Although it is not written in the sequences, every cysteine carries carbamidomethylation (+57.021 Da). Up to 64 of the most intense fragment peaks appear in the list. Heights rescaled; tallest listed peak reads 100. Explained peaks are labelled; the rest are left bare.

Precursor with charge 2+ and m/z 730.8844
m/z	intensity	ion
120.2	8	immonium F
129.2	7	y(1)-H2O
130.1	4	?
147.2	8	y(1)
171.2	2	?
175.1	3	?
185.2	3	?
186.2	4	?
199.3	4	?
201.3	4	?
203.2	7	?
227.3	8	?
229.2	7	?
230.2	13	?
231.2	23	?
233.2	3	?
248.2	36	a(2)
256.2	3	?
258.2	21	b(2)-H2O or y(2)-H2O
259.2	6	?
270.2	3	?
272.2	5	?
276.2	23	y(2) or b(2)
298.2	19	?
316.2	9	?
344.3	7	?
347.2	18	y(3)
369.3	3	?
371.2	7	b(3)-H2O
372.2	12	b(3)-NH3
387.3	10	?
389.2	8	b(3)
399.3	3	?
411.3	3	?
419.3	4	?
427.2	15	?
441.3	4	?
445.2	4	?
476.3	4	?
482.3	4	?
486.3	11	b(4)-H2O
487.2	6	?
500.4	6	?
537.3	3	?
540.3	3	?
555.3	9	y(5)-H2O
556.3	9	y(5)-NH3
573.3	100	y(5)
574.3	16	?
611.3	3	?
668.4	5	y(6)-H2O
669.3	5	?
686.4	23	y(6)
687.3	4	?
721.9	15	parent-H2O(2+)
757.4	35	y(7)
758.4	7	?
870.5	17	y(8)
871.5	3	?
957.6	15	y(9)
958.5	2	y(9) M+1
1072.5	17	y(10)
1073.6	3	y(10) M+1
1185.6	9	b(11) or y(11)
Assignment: QFIDSLALPEAEK - 98%
PTMs: none | Chemical formula: C66H105N15O22 | Calculated monoisotopic mass: 1459.7559 Da | Neutral mass: 1459.754 Da

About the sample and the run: Sample conditions: organism: Salmonella enterica serovar Typhimurium; material: cells; medium: M9CA medium with glucose. Cleavage enzyme: trypsin. Tandem mass spectra were obtained on Orbitrap Fusion Lumos. The fragment scans are low resolution (about ±0.5 m/z).